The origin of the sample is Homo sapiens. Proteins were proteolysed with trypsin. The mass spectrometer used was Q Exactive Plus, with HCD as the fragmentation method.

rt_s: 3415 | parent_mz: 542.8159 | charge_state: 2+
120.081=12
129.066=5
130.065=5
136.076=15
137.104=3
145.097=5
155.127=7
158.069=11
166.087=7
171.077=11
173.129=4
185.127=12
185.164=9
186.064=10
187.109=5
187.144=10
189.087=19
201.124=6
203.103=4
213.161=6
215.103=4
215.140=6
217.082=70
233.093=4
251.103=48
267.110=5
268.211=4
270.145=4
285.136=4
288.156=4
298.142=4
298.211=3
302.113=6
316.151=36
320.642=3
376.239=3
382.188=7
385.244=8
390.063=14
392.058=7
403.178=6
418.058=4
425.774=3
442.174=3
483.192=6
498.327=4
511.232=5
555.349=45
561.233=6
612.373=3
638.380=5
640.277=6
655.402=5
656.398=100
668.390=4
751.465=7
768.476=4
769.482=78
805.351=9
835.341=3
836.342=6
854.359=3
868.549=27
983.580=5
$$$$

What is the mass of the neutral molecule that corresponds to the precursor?
Result 1083.617 Da; calc: (m/z − 1.00728) × 2.

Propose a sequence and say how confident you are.
TDVLTGLSIR[Label:13C(6)15N(4)], 0.99

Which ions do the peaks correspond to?
173.129 → internal LS-CO
185.127 → y1
185.164 → internal VL-CO
187.109 → internal DV-CO
187.144 → internal LT-CO
189.087 → a2
201.124 → internal LS
213.161 → internal VL
215.103 → internal DV
215.140 → internal LT
217.082 → b2
288.156 → a3
298.142 → b3-H2O
298.211 → y2
316.151 → b3
376.239 → y7-H2O^2+
385.244 → y3
425.774 → y8-H2O^2+
498.327 → y4
555.349 → y5
638.380 → y6-H2O
656.398 → y6
751.465 → y7-H2O
769.482 → y7
868.549 → y8
983.580 → y9